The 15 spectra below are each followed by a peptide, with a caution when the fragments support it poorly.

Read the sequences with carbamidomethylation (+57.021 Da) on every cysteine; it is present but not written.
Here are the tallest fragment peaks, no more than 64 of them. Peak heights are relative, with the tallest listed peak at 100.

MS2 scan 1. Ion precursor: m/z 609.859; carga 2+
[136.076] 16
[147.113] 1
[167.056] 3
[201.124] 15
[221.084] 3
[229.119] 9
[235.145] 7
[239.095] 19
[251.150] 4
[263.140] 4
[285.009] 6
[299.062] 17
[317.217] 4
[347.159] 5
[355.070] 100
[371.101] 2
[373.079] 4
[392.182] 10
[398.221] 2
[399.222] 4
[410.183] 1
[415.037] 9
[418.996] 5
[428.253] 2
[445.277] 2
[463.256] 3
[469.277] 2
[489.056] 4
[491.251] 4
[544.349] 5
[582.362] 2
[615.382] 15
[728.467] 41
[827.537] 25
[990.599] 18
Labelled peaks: none
Rank 1: not identified

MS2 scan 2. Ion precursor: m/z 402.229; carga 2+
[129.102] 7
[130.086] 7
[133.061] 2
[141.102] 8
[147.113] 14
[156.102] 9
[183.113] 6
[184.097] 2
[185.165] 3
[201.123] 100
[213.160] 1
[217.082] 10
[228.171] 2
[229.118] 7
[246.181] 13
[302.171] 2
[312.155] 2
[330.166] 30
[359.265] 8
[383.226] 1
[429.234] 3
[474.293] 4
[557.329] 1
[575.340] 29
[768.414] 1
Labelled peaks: {"147.113": "y1", "246.181": "y2", "359.265": "y3", "474.293": "y4", "575.340": "y5", "229.118": "b2", "330.166": "b3", "129.102": "y1-H2O", "130.086": "y1-NH3", "228.171": "y2-H2O", "557.329": "y5-H2O", "312.155": "b3-H2O", "201.123": "a2", "302.171": "a3", "185.165": "int LV-CO", "213.160": "int LV", "217.082": "int TD", "429.234": "int TDLV"}
Rank 1: DITDLVK
P(correct): 85%
Also possible: other (15%)
Backbone bonds with an ion: 5 of 6

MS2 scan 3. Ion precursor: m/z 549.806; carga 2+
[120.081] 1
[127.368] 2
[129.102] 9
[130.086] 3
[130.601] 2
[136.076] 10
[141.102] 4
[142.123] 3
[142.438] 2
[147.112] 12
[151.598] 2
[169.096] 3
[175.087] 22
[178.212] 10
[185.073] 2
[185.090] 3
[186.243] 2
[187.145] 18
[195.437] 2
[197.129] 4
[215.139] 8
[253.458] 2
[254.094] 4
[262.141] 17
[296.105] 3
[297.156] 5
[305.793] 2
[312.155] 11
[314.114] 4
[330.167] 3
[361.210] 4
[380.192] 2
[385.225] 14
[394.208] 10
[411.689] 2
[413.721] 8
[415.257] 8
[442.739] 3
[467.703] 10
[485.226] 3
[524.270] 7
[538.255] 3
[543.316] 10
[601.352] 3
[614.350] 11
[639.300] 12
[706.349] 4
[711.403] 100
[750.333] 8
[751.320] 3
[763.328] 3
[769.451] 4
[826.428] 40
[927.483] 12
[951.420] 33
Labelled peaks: none
Rank 1: none found

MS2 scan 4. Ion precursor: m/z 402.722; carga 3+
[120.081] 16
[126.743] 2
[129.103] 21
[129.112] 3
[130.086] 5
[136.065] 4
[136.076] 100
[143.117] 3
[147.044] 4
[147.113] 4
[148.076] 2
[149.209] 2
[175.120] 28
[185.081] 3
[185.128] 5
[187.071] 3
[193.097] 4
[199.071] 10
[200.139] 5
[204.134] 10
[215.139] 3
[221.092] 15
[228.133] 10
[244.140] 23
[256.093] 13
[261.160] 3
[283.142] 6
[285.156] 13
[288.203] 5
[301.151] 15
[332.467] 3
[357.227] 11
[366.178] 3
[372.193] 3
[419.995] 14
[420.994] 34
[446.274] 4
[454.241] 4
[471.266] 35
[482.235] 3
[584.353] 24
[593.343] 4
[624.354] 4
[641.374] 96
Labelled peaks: none
Rank 1: no reliable match

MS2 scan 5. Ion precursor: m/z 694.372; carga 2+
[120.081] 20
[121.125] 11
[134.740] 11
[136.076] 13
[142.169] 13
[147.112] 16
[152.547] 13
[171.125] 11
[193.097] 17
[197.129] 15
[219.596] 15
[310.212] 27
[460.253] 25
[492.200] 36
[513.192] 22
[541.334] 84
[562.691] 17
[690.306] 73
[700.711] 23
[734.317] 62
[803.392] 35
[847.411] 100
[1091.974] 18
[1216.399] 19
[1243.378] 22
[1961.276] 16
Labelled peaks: {"147.112": "y1", "541.334": "y5", "492.200": "b4", "734.317": "b6", "847.411": "b7"}
Rank 1: [-17.0265]-QWGHIEIPPISK
P(correct): 70%
Also possible: other (30%)

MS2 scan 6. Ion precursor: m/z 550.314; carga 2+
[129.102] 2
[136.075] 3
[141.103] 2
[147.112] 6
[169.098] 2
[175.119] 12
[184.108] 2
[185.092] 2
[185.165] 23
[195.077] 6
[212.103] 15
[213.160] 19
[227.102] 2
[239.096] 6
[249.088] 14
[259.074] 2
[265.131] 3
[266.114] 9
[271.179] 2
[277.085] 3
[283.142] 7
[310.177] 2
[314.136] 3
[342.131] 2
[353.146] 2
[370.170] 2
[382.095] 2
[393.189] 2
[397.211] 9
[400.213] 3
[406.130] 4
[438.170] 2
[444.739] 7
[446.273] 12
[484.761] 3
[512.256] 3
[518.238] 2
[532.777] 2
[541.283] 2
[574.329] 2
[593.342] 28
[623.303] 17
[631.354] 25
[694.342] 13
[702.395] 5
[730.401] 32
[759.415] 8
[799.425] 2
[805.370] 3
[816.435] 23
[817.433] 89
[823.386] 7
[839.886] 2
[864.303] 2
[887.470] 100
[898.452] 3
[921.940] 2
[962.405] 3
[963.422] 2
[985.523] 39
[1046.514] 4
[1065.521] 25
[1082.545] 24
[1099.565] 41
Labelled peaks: {"175.119": "y1", "574.329": "y6", "631.354": "y7", "702.395": "y8", "759.415": "y9", "816.435": "y10", "887.470": "y11", "213.160": "b2", "271.179": "y2-NH3", "400.213": "y10-NH3^2", "185.165": "a2"}
Rank 1: VLAGGAGGSAALR
P(correct): 98%
Also possible: none in contention
Backbone bonds with an ion: 7 of 12

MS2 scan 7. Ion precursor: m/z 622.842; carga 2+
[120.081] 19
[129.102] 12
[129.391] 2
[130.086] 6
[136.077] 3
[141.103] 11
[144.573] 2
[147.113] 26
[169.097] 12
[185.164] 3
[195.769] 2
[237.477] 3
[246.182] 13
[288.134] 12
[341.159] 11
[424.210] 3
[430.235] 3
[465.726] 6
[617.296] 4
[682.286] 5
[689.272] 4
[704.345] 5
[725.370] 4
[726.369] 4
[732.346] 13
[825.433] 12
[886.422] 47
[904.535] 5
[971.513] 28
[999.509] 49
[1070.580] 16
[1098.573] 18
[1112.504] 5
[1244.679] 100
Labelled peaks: none
Rank 1: unassigned

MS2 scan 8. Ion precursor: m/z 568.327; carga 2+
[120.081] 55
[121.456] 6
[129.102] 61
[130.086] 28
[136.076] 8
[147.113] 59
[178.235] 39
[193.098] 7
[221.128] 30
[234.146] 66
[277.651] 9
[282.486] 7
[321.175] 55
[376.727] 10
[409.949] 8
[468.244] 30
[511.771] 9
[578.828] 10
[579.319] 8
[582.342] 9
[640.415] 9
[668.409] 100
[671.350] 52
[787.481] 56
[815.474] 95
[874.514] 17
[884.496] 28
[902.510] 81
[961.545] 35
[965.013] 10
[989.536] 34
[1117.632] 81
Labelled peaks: {"147.113": "y1", "234.146": "y2", "321.175": "y3", "468.244": "y4", "668.409": "b6", "815.474": "b7", "902.510": "b8", "989.536": "b9", "129.102": "y1-H2O", "130.086": "y1-NH3", "961.545": "y9-H2O", "884.496": "b8-H2O", "640.415": "a6", "787.481": "a7", "874.514": "a8", "120.081": "immonium F"}
Rank 1: RIGLEVFSSK
P(correct): 85%
Also possible: other (15%)
Backbone bonds with an ion: 4 of 9

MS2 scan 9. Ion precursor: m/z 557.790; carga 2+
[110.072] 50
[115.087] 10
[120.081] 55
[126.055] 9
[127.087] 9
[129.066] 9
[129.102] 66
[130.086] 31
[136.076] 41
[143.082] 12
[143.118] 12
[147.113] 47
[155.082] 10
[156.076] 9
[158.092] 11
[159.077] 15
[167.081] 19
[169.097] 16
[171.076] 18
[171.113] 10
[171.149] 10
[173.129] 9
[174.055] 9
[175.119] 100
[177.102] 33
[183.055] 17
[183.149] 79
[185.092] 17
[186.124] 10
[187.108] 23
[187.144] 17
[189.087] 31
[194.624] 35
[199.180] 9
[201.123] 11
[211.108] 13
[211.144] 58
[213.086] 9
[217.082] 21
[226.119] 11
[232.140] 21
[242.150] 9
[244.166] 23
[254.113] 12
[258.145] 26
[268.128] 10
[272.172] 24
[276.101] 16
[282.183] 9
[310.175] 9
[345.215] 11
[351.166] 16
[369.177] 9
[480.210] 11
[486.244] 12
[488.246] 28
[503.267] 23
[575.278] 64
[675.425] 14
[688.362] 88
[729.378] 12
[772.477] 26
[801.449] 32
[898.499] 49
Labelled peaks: {"175.119": "y1", "488.246": "y4", "575.278": "y5", "688.362": "y6", "801.449": "y7", "898.499": "y8", "217.082": "b2", "158.092": "y1-NH3", "189.087": "a2"}
Rank 1: SEPLLSPTDR
P(correct): 98%
Also possible: none in contention
Backbone bonds with an ion: 6 of 9

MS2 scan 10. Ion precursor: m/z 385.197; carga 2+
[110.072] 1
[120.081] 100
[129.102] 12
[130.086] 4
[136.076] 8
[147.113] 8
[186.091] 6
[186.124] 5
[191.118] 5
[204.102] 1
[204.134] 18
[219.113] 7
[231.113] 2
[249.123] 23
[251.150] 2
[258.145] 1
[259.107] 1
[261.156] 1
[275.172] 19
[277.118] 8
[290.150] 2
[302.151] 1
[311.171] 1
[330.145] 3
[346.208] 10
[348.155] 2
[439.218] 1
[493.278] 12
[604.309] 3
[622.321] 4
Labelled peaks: {"147.113": "y1", "204.134": "y2", "275.172": "y3", "346.208": "y4", "493.278": "y5", "622.321": "y6", "277.118": "b2", "129.102": "y1-H2O", "130.086": "y1-NH3", "186.124": "y2-H2O", "258.145": "y3-NH3", "604.309": "y6-H2O", "259.107": "b2-H2O", "249.123": "a2", "191.118": "int FA-CO", "219.113": "int FA", "290.150": "int FAA", "330.145": "int EFA-H2O", "348.155": "int EFA", "120.081": "immonium F"}
Rank 1: FEFAAGK
P(correct): 95%
Also possible: none in contention
Backbone bonds with an ion: 6 of 6

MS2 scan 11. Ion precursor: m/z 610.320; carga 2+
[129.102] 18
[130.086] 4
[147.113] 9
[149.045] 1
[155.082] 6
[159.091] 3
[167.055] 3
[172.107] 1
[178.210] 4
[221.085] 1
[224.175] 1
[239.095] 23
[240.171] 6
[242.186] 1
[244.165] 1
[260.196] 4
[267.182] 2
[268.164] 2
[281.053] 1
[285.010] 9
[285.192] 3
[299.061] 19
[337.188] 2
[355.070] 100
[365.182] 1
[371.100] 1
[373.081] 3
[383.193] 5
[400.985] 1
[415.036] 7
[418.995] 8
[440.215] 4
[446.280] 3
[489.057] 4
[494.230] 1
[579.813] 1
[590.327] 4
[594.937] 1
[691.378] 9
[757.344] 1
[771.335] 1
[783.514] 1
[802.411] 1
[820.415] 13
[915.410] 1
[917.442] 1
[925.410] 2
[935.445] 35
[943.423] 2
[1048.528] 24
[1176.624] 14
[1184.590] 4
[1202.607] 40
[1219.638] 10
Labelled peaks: none
Rank 1: unassigned

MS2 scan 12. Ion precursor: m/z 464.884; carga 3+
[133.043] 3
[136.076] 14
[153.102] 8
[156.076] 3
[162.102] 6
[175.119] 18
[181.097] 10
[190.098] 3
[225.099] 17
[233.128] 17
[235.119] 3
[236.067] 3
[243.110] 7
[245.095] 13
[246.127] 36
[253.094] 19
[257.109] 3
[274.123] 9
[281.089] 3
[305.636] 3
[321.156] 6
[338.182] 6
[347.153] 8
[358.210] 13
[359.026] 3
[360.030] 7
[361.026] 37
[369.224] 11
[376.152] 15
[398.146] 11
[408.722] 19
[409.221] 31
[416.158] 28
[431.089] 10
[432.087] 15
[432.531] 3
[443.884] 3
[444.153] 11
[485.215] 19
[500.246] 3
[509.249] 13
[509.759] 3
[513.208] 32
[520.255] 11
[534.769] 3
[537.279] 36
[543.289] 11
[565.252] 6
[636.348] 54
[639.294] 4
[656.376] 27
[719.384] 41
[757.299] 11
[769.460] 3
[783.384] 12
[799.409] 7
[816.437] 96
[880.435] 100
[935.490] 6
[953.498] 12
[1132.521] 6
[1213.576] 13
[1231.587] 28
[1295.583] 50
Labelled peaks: none
Rank 1: not identified

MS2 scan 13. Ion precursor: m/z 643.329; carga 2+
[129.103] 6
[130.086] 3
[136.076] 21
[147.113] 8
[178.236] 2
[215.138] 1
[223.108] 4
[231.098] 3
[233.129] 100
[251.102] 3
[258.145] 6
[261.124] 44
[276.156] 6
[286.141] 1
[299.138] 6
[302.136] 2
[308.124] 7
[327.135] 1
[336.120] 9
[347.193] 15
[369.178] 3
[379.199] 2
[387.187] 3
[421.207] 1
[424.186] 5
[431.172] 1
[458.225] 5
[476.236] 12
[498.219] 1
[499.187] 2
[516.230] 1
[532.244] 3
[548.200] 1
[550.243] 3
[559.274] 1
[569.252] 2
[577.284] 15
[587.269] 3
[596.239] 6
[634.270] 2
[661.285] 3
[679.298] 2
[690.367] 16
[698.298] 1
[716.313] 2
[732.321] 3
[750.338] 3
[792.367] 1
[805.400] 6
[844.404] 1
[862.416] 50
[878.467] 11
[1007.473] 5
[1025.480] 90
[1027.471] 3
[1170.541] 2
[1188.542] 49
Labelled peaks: none
Rank 1: unassigned

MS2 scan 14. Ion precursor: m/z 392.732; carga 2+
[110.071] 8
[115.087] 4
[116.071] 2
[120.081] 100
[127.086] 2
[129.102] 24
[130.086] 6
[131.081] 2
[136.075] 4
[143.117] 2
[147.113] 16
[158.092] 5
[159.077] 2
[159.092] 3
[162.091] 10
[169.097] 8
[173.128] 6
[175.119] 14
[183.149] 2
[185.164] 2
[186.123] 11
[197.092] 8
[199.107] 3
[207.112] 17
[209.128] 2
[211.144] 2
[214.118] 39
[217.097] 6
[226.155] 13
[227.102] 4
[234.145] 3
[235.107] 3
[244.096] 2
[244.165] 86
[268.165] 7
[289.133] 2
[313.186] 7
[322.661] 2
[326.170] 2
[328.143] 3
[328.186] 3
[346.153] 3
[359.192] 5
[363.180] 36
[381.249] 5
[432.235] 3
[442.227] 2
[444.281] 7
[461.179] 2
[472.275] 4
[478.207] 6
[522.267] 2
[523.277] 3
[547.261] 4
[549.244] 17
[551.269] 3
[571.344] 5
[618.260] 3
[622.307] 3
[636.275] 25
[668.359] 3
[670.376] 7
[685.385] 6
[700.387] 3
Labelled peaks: {"147.113": "y1", "244.165": "y2", "359.192": "y3", "472.275": "y4", "571.344": "y5", "685.385": "y6", "214.118": "b2", "313.186": "b3", "129.102": "y1-H2O", "130.086": "y1-NH3", "226.155": "y2-H2O", "668.359": "y6-NH3", "197.092": "b2-NH3", "186.123": "a2", "326.170": "int IDP", "328.186": "int VID", "442.227": "int NVID"}
Rank 1: VNVIDPK
P(correct): 95%
Also possible: none in contention
Backbone bonds with an ion: 6 of 6

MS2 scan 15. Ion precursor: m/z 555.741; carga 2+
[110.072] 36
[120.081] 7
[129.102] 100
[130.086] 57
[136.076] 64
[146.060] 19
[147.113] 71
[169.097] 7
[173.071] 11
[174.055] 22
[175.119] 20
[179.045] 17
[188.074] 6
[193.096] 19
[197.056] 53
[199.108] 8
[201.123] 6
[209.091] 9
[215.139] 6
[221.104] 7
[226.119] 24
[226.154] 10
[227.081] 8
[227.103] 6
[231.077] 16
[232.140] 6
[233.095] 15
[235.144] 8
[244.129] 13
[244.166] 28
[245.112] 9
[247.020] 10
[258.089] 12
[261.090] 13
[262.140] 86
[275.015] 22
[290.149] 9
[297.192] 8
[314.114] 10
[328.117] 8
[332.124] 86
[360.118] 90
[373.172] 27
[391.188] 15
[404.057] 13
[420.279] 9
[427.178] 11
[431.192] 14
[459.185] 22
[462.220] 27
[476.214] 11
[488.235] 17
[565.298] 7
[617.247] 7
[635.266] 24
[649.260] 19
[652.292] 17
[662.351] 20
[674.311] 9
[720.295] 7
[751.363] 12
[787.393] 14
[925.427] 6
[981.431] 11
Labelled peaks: {"147.113": "y1", "262.140": "y2", "751.363": "y6", "360.118": "b3", "129.102": "y1-H2O", "130.086": "y1-NH3", "244.129": "y2-H2O", "245.112": "y2-NH3", "227.081": "b2-H2O", "332.124": "a3", "476.214": "int NVFD", "120.081": "immonium F"}
Rank 1: [+42.0106]-MADENVFDK
P(correct): 30%
Also possible: other (70%)

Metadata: The study's record names Spodoptera frugiperda and Trichoplusia ni. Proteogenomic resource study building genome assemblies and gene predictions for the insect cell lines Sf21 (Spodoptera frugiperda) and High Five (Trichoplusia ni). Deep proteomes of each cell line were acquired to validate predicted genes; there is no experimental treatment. Proteins were digested with trypsin. Fragments with a clear isotope pattern were recalculated as singly charged ions.